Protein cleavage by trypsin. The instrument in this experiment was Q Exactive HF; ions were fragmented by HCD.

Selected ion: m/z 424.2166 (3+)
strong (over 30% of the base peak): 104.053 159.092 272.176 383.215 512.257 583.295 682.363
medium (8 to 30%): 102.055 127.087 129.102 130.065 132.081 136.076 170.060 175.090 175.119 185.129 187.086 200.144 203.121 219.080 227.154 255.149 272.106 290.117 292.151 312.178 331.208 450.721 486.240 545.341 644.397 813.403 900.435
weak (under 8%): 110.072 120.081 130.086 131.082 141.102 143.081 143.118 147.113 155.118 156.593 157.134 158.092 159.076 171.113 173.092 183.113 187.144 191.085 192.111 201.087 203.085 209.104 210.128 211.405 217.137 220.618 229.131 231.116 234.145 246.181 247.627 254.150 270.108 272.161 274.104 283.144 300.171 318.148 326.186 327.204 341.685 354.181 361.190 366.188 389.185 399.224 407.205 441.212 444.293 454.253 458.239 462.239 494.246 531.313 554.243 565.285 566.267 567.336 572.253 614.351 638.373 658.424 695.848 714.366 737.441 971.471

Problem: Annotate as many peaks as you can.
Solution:
| m/z | ion |
|---|---|
| 175.12 | y1 |
| 312.18 | y2 |
| 156.59 | y2^2 |
| 383.22 | y3 |
| 192.11 | y3^2 |
| 512.26 | y4 |
| 583.30 | y5 |
| 292.15 | y5^2 |
| 682.36 | y6 |
| 341.69 | y6^2 |
| 813.40 | y7 |
| 407.21 | y7^2 |
| 900.44 | y8 |
| 450.72 | y8^2 |
| 971.47 | y9 |
| 486.24 | y9^2 |
| 300.17 | b2 |
| 458.24 | b4 |
| 158.09 | y1-NH3 |
| 366.19 | y3-NH3 |
| 494.25 | y4-H2O |
| 247.63 | y4-H2O^2 |
| 565.29 | y5-H2O |
| 566.27 | y5-NH3 |
| 283.14 | y5-H2O^2 |
| 272.18 | a2 |
| 131.08 | int(AS-CO) |
| 143.12 | int(VA-CO) |
| 157.13 | int(IA-CO) |
| 159.08 | int(AS) |
| 171.11 | int(VA) |
| 173.09 | int(AE-CO) |
| 185.13 | int(IA) |
| 191.09 | int(SM-CO) |
| 201.09 | int(AE) |
| 203.12 | int(MV-CO) |
| 209.10 | int(AH) |
| 219.08 | int(SM) |
| 231.12 | int(MV) |
| 254.15 | int(IAS-H2O) |
| 272.11 | int(ASM-H2O) |
| 272.16 | int(IAS) |
| 290.12 | int(ASM) |
| 318.15 | int(SMV) |
| 389.19 | int(ASMV) |
| 102.06 | E immonium |
| 104.05 | M immonium |
| 110.07 | H immonium |
| 159.09 | W immonium |

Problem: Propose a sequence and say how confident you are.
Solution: WIASMVAEAHR
Reliability: 99%
Likely co-fragmented peptide: IKDTGVITLGVR, 3+, precursor 424.59. Ions: y3 331.21, y4 444.29, y5 545.34, b6 614.35, y6 658.42